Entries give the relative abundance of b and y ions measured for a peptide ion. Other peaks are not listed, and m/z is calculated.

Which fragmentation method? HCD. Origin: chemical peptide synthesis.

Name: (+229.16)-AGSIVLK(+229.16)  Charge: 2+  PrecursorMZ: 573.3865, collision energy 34
301.207	64	b1
358.229	26	b2
376.276	100	y1
445.261	58	b3
489.360	79	y2
558.345	81	b4
588.428	77	y3
657.413	70	b5
701.512	31	y4
770.497	62	b6
788.544	31	y5
845.566	69	y6

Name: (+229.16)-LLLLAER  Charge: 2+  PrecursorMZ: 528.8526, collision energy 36
175.119	100	y1
304.162	4	y2
343.254	44	b1
375.199	6	y3
456.338	49	b2
488.283	9	y4
569.422	86	b3
601.367	20	y5
682.506	70	b4
714.451	42	y6
753.544	50	b5
882.586	35	b6

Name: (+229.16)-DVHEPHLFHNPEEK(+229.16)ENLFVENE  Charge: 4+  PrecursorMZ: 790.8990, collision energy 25
148.060	15	y1
262.103	45	y2
355.687	4	b4++
391.146	23	y3
404.214	2	b5++
472.743	6	b6++
485.916	9	b10+++
490.214	17	y4
561.281	9	b12+++
637.283	13	y5
671.349	9	b9++
710.367	21	b4
723.381	11	b14+++
728.370	34	b10++
750.367	15	y6
766.395	19	b15+++
776.897	6	b11++
785.392	15	y17+++
804.410	21	b16+++
817.743	13	y18+++
842.104	81	b17+++
853.428	11	y12++
891.127	100	b18+++
924.150	98	b19+++
967.164	96	b20+++
1005.178	15	b21+++

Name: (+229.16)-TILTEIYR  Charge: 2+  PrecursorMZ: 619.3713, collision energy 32
175.119	61	y1
331.218	24	b1
338.182	6	y2
444.302	22	b2
451.266	37	y3
557.386	25	b3
580.309	5	y4
658.434	20	b4
681.357	12	y5
787.476	100	b5
794.441	23	y6
900.560	52	b6
907.525	29	y7
1063.624	23	b7

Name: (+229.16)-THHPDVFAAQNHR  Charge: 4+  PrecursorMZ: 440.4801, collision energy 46
156.593	4	y2++
175.119	63	y1
303.172	27	b3++
312.178	9	y2
313.162	2	y5++
331.218	47	b1
409.211	86	b5++
426.221	17	y3
431.215	4	y11+++
458.746	8	b6++
468.277	100	b2
554.279	8	y4
605.336	30	b3
625.316	10	y5
696.354	9	y6
843.422	5	y7

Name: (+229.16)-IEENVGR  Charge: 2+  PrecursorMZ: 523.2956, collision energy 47
175.119	100	y1
232.140	23	y2
331.209	13	y3
343.254	47	b1
445.252	37	y4
472.297	64	b2
574.294	26	y5
601.339	75	b3
703.337	19	y6
715.382	71	b4
814.451	4	b5

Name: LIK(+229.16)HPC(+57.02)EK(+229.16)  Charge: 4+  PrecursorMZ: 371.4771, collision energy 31
227.175	4	b2
333.178	10	y3++
361.250	6	b4++
376.276	77	y1
381.704	100	y4++
419.578	21	y6+++
457.272	97	y7+++
489.791	10	b6++
505.318	46	y2
584.433	9	b3
665.349	57	y3
721.492	4	b4
762.402	31	y4

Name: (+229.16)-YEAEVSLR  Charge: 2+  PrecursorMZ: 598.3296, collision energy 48
175.119	100	y1
288.203	11	y2
375.235	8	y3
393.234	22	b1
474.303	17	y4
522.276	41	b2
593.313	29	b3
603.346	1	y5
674.383	7	y6
722.356	41	b4
803.426	2	y7
821.424	4	b5
908.456	1	b6

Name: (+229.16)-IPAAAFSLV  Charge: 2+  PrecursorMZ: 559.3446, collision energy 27
118.086	2	y1
231.170	28	y2
318.202	4	y3
343.254	14	b1
465.271	3	y4
511.344	6	b3
582.381	50	b4
653.418	100	b5
800.487	26	b6
887.519	53	b7
1000.603	6	b8

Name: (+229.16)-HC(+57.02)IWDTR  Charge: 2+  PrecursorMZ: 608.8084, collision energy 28
175.119	7	y1
276.167	100	y2
367.229	5	b1
471.229	1	b5++
527.260	2	b2
577.273	1	y4
640.344	3	b3
826.423	1	b4
850.388	2	y6
941.450	41	b5

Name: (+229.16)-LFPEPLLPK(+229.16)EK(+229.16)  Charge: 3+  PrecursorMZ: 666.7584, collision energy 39
343.254	100	b1
376.276	34	y1
480.318	51	y4++
490.323	80	b2
505.318	18	y2
536.860	15	y5++
587.375	2	b3
641.929	35	y7++
706.450	4	y8++
716.418	64	b4
754.976	13	y9++
813.471	4	b5
828.510	6	y10++
862.576	7	y3
926.555	19	b6
959.629	83	y4
1039.639	10	b7
1072.713	14	y5
1185.797	3	y6
1282.850	13	y7
1508.945	3	y9